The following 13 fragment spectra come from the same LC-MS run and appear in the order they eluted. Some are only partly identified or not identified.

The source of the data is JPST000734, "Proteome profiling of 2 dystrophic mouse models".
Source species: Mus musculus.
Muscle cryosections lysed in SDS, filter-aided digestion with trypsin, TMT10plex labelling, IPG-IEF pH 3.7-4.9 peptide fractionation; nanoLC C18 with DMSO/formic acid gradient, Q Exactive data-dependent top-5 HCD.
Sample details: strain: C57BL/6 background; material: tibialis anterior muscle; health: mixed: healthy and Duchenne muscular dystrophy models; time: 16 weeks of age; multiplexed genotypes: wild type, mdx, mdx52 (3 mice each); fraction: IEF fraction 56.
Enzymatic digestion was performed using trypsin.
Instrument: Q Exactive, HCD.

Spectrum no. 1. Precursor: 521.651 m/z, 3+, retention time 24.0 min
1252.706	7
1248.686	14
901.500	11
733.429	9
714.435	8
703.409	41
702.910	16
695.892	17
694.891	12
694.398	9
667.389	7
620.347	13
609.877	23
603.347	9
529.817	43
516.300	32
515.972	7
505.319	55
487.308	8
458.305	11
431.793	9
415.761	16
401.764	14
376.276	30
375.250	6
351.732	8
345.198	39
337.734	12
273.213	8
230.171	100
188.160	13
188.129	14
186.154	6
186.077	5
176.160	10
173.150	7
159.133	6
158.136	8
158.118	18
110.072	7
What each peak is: 376.276 y1, 505.319 y2, 620.347 y3, 733.429 y4, 609.877 y6^2, 345.198 b1, 351.732 b2^2, 415.761 b3^2, 529.817 b5^2, 487.308 y2-H2O, 515.972 precursor-NH3^3, 714.435 int. K[+229.1629]QLN[+0.9840], 230.171 tag ion
Sequence: [+229.1629]-DK[+229.1629]QLN[+0.9840]EK[+229.1629]
P(correct): 99%
Other contenders: n/a
Backbone bonds with an ion: 6 of 6
From protein: ADP-ribose glycohydrolase MACROD1 (Macrod1, Q922B1)
Precursor neutral mass: 1561.931 Da

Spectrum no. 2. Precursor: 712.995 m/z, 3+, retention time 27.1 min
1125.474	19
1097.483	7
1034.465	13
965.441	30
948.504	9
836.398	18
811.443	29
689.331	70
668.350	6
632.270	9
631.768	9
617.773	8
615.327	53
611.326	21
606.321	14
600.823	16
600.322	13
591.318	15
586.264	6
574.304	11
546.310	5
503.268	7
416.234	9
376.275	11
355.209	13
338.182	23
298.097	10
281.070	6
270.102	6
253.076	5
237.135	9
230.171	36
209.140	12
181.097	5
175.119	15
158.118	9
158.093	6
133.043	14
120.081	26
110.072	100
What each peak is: 175.119 y1, 416.234 b2, 503.268 b3, 574.304 b4, 689.331 b5, 836.398 b6, 965.441 b7, 1125.474 b8, 631.768 b9^2, 158.093 y1-NH3, 355.209 y3-CH4SO, 611.326 y6-CH4SO, 811.443 y8-CH4SO, 948.504 y9-CH4SO, 546.310 a4, 1097.483 a8, 209.140 int. HV-CO, 237.135 int. HV, 270.102 int. C[+57.0215]H-CO, 298.097 int. C[+57.0215]H, 338.182 int. HVT, 110.072 imm H, 120.081 imm F, 133.043 imm C(cam), 230.171 tag ion, 632.270 b9^2 isotope
Sequence: [+229.1629]-GESADFEC[+57.0215]HVTGAQPM[+15.9949]R
P(correct): 85%
Other contenders: [+229.1629]-GESADFEC[+57.0215]HVTGAQP[+15.9949]MR [15%]
Backbone bonds with an ion: 9 of 16
From protein: Titin (Ttn, A2ASS6)
Precursor neutral mass: 2135.963 Da
Cleavage: one end was not made by the enzyme

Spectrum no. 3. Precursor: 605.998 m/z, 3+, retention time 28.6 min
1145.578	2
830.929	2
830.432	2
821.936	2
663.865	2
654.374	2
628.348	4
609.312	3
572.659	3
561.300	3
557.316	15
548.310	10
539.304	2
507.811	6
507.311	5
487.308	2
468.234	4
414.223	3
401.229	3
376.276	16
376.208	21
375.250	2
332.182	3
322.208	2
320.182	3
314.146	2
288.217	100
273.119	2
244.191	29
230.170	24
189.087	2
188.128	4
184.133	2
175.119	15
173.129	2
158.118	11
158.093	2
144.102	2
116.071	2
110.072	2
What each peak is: 175.119 y1, 561.300 y5, 1145.578 y11, 628.348 b9^2, 663.865 b10^2, 158.093 y1-NH3, 273.119 y2-NH3, 654.374 b3-NH3, 230.170 tag ion
Sequence: [+229.1629]-GRK[+100.0160]PSASLEATVDR
P(correct): 40%
Other contenders: n/a
Precursor neutral mass: 1814.972 Da

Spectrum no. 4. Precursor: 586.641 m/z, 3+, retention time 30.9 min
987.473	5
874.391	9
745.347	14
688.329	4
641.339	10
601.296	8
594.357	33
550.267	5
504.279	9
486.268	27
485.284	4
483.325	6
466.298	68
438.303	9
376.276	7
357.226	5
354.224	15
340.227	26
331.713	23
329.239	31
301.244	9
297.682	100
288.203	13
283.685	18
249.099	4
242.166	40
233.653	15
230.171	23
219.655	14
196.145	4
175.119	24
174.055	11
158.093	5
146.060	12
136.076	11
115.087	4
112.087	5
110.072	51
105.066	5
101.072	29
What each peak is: 175.119 y1, 550.267 y4, 329.239 b1, 466.298 b2, 233.653 b2^2, 594.357 b3, 297.682 b3^2, 354.224 b4^2, 158.093 y1-NH3, 357.226 y3-CH4SO, 486.268 y4-CH4SO, 601.296 y5-CH4SO, 688.329 y6-CH4SO, 745.347 y7-CH4SO, 874.391 y8-CH4SO, 987.473 y9-CH4SO, 301.244 a1, 438.303 a2, 101.072 imm Q, 110.072 imm H, 112.087 imm R-NH3, 230.171 tag ion
Sequence: [+229.1629]-VHQILEGSN[+0.9840]EVM[+15.9949]R
P(correct): 90%
Other contenders: n/a
Backbone bonds with an ion: 6 of 12
From protein: Isobutyryl-CoA dehydrogenase, mitochondrial (Acad8, Q9D7B6)
Precursor neutral mass: 1756.901 Da

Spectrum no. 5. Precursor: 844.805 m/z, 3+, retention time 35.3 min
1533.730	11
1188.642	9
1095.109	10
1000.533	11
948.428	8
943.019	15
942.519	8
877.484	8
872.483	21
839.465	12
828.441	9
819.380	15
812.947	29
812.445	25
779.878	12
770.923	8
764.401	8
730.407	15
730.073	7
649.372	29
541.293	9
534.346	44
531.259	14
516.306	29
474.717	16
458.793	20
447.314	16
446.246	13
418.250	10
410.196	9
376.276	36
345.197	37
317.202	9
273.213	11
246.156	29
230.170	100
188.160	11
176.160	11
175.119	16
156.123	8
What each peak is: 376.276 y1, 447.314 y2, 534.346 y3, 649.372 y4, 764.401 y5, 877.484 y6, 730.073 y15^3, 345.197 b1, 446.246 b2, 942.519 b12^2, 317.202 a1, 418.250 a2, 230.170 tag ion, 730.407 y15^3 isotope, 943.019 b12^2 isotope
Sequence: [+229.1629]-DTPPK[+229.1629]REE[+14.0157]MVLDDSAK[+229.1629]
P(correct): 40%
Other contenders: [+229.1629]-DTPPK[+229.1629]RE[+14.0157]EMVLDDSAK[+229.1629] [40%]
Precursor neutral mass: 2531.393 Da

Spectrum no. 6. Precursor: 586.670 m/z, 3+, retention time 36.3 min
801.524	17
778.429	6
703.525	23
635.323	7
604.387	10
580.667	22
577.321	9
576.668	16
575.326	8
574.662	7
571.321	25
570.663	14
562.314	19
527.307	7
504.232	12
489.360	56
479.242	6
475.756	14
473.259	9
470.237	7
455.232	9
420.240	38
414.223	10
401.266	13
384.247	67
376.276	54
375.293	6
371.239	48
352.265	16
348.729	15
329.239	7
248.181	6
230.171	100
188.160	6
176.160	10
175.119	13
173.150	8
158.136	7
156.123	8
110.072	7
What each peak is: 376.276 y1, 489.360 y2, 604.387 y3, 479.242 y6^2, 329.239 b1, 801.524 b3, 401.266 b3^2, 635.323 b7^2, 470.237 y6-H2O^2, 475.756 b4-H2O^2, 580.667 precursor-H2O^3, 230.171 tag ion
Sequence: [+229.1629]-VK[+229.1629]DEVSDLK[+229.1629] with a calcium ion in place of two protons (+37.947 Da); the site is not settled
P(correct): 90%
Other contenders: n/a
From protein: Nebulin (Neb, A0A571BF58)
Precursor neutral mass: 1756.988 Da

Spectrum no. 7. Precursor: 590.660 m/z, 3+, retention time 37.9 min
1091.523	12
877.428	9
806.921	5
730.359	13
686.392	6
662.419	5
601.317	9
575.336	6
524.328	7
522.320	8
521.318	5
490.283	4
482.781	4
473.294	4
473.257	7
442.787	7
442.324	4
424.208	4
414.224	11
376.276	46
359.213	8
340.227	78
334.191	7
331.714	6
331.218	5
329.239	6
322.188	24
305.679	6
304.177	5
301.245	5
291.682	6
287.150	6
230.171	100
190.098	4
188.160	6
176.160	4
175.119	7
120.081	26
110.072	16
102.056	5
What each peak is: 376.276 y1, 340.227 y3^2, 359.213 b1, 473.257 b2, 601.317 b3, 730.359 b4, 877.428 b5, 1091.523 b7, 662.419 y3-NH3, 331.714 y3-NH3^2, 331.218 a1, 304.177 int. FR, 102.056 imm E, 120.081 imm F, 230.171 tag ion
Sequence: [+229.1629]-ENQEFVN[+0.9840]FRK[+229.1629]
P(correct): 99%
Other contenders: n/a
Backbone bonds with an ion: 7 of 9
From protein: Protein NipSnap homolog 2 (Nipsnap2, O55126)
Precursor neutral mass: 1768.958 Da

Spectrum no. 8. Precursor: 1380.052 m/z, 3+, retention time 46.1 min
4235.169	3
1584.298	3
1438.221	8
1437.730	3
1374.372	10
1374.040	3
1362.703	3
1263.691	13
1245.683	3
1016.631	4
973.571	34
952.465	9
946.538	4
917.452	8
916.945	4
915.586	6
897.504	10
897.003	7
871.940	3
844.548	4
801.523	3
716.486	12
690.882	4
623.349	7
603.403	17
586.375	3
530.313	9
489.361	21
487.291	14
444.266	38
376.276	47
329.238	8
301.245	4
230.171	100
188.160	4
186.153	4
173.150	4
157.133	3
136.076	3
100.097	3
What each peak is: 376.276 y1, 489.361 y2, 603.403 y3, 716.486 y4, 844.548 y5, 915.586 y6, 1016.631 y7, 1263.691 y9, 897.003 y12^2, 946.538 y13^2, 329.238 b1, 444.266 b2, 801.523 b3, 973.571 b5, 487.291 b5^2, 1245.683 b8, 623.349 b8^2, 916.945 b12^2, 952.465 b13^2, 1437.730 b20^2, 586.375 y3-NH3, 1438.221 y21-NH3^2, 301.245 a1, 1374.040 precursor-NH3^3, 530.313 int. DK[+229.1629]G, 136.076 imm Y, 230.171 tag ion, 897.504 y12^2 isotope, 917.452 b12^2 isotope, 1374.372 precursor-NH3^3 isotope
Sequence: [+229.1629]-VDK[+229.1629]GDSGQYTC[+57.0215]YAVNEVGK[+229.1629]DSC[+57.0215]TAQLNIK[+229.1629] picked at isotope +1
P(correct): 75%
Other contenders: [+229.1629]-VDK[+229.1629]GDSGQYTC[+57.0215]YAVN[+0.9840]EVGK[+229.1629]DSC[+57.0215]TAQLNIK[+229.1629] [25%]
From protein: Titin (Ttn, A2ASS6)
Precursor neutral mass: 4137.134 Da (M+1 peak)

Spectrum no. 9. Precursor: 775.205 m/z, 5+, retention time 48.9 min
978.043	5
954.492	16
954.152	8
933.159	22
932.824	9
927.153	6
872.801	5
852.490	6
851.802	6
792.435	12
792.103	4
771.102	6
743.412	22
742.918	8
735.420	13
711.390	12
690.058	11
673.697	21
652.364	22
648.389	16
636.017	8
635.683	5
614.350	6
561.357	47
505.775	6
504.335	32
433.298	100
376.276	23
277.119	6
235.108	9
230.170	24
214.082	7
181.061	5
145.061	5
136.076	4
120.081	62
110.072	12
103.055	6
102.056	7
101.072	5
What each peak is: 376.276 y1, 433.298 y2, 504.335 y3, 561.357 y4, 648.389 y5, 735.420 y6, 635.683 b11^3, 673.697 b12^3, 711.390 b13^3, 792.103 b15^3, 872.801 b18^3, 954.152 b20^3, 145.061 int. SG, 277.119 int. FE, 101.072 imm Q, 102.056 imm E, 110.072 imm H, 120.081 imm F, 136.076 imm Y, 230.170 tag ion, 636.017 b11^3 isotope, 792.435 b15^3 isotope, 954.492 b20^3 isotope
Sequence: [+229.1629]-M[+15.9949]RLEK[+229.1629]EIETYHNLLEGGQEDFESSGAGK[+229.1629] picked at isotope +1
P(correct): 85%
Other contenders: n/a
Backbone bonds with an ion: 12 of 27
From protein: Keratin, type I cytoskeletal 9 (KRT9, P35527)
Precursor neutral mass: 3870.989 Da (M+1 peak)

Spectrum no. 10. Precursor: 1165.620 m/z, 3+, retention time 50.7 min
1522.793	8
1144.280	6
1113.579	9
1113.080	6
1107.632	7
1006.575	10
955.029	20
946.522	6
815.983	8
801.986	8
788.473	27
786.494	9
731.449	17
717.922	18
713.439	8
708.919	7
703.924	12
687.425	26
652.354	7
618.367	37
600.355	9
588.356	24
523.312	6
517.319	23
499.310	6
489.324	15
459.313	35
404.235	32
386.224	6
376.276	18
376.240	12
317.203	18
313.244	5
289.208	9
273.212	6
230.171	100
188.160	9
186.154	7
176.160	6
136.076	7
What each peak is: 376.276 y1, 523.312 y2, 652.354 y3, 317.203 b1, 404.235 b2, 517.319 b3, 618.367 b4, 731.449 b5, 788.473 b6, 717.922 b9^2, 815.983 b11^2, 955.029 b13^2, 1113.080 b17^2, 459.313 y2-CH4SO, 588.356 y3-CH4SO, 687.425 y4-CH4SO, 786.494 y5-CH4SO, 1006.575 y7-CH4SO, 1107.632 y8-CH4SO, 1522.793 y13-CH4SO, 386.224 b2-H2O, 499.310 b3-H2O, 600.355 b4-H2O, 713.439 b5-H2O, 708.919 b9-H2O^2, 946.522 b13-NH3^2, 289.208 a1, 376.240 a2, 489.324 a3, 1144.280 precursor-CH4SO^3, 136.076 imm Y, 230.171 tag ion, 1113.579 b17^2 isotope
Sequence: [+229.1629]-SSITLGW[+15.9949]SK[+229.1629]PVYDGGSDVTGYVVEM[+15.9949]K[+229.1629]
P(correct): 70%
Other contenders: n/a
Precursor neutral mass: 3493.838 Da

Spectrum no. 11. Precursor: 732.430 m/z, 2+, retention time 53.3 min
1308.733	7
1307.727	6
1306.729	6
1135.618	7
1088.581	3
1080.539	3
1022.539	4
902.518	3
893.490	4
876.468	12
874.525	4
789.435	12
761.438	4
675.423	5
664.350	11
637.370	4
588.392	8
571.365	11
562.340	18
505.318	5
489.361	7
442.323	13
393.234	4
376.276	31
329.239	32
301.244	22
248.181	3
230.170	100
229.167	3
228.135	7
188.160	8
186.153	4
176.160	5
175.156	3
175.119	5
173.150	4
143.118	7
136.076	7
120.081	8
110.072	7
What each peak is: 376.276 y1, 562.340 y3, 675.423 y4, 893.490 y5, 571.365 b3, 789.435 b4, 902.518 b5, 1088.581 b7, 876.468 y5-NH3, 761.438 a4, 874.525 a5, 230.170 tag ion
Sequence: [+229.1629]-LLDW[+31.9898]IEGK[+229.1629]
P(correct): 85%
Other contenders: [+229.1629]-LLDW[+31.9898]IGEK[+229.1629] [5%]
Backbone bonds with an ion: 4 of 7
From protein: Cyclin-G-associated kinase (Gak, Q99KY4)
Precursor neutral mass: 1462.845 Da

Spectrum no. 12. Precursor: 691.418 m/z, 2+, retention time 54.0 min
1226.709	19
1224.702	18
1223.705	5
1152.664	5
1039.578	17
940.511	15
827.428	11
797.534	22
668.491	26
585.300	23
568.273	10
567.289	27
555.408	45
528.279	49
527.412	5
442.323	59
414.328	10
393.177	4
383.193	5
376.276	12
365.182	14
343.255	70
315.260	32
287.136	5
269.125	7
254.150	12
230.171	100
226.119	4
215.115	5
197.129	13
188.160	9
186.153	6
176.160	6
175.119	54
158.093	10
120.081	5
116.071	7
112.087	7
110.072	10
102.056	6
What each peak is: 175.119 y1, 528.279 y4, 585.300 y5, 827.428 y7, 940.511 y8, 1039.578 y9, 343.255 b1, 442.323 b2, 555.408 b3, 668.491 b4, 797.534 b5, 158.093 y1-NH3, 269.125 y2-NH3, 567.289 y5-H2O, 568.273 y5-NH3, 315.260 a1, 414.328 a2, 527.412 a3, 102.056 imm E, 112.087 imm R-NH3, 230.171 tag ion
Sequence: [+229.1629]-LVILEGELE[-18.0106]R
P(correct): 45%
Other contenders: [+229.1629]-LVILEGE[-18.0106]LER [45%]
From protein: Tropomyosin beta chain (Tpm2, P58774)
Precursor neutral mass: 1380.821 Da

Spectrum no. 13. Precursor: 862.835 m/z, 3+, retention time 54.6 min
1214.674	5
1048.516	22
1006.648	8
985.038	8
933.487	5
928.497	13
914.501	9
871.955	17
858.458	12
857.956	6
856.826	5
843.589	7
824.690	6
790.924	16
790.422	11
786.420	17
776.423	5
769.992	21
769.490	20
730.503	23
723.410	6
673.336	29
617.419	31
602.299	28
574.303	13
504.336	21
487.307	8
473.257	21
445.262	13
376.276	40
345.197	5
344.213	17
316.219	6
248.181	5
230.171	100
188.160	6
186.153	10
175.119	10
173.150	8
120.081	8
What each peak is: 376.276 y1, 504.336 y2, 617.419 y3, 730.503 y4, 843.589 y5, 1006.648 y6, 769.490 y9^2, 344.213 b1, 473.257 b2, 602.299 b3, 673.336 b4, 786.420 b5, 933.487 b6, 1048.516 b7, 790.422 b10^2, 871.955 b11^2, 928.497 b12^2, 985.038 b13^2, 487.307 y2-NH3, 316.219 a1, 445.262 a2, 574.303 a3, 856.826 precursor-NH3^3, 120.081 imm F, 230.171 tag ion, 769.992 y9^2 isotope, 790.924 b10^2 isotope
Sequence: [+229.1629]-NEEAIFDSSK[+229.1629]YIILQK[+229.1629] picked at isotope +1
P(correct): 99%
Other contenders: n/a
Backbone bonds with an ion: 13 of 15
From protein: Titin (Ttn, A2ASS6)
Precursor neutral mass: 2585.483 Da (M+1 peak)